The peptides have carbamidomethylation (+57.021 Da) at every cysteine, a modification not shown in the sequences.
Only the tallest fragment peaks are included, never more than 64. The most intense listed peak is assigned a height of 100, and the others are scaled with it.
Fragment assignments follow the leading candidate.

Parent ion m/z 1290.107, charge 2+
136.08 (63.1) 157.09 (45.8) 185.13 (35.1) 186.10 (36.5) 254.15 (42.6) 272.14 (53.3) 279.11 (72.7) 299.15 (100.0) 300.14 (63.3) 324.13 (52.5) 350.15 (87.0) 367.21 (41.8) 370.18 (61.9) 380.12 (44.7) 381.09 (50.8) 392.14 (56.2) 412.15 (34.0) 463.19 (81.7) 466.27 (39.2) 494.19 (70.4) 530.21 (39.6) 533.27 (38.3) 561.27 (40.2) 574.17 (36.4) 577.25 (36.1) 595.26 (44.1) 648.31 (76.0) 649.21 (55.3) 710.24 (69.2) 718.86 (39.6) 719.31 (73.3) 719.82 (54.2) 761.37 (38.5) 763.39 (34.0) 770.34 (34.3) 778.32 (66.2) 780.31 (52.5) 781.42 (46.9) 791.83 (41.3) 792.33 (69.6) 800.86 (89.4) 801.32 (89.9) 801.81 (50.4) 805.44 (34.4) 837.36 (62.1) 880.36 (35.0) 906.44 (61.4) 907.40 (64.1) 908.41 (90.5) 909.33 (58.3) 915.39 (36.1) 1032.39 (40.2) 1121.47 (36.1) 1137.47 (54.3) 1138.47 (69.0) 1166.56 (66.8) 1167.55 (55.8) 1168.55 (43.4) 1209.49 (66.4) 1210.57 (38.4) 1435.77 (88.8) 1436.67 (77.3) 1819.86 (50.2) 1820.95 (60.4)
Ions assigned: b_3 +AN[Deamidated]H (324.13), b_4 +G (381.09), b_5 +I (494.19), b_6 +T (595.26), b_8 +GQ (780.31), b_9 +G (837.36), b_10 +A (908.41), b_12 +TE (1138.47), b_13 +A (1209.49), b_6-18 (577.25), a_10 (880.36), Imm-Y (136.08), b_10 isotope (909.33), b_13 isotope (1210.57)
Possible identities:
1. AN[Deamidated]HGITGQGATEANNYIDYAINALS - 95%
Modified residues: deamidation on N2
Explained intensity: 22%
Cleavages seen: 9 of 24
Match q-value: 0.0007
Residues the ladder does not order: A1-H3, G7-Q8, T11-E12, N14-S25

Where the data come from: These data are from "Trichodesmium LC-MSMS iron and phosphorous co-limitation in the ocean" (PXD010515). The sample originates from Trichodesmium erythraeum IMS101. Sample conditions: strain: IMS101. Protease for the digest: trypsin. The peptides were measured on Orbitrap Fusion. Fragment m/z values are accurate only to about 0.5.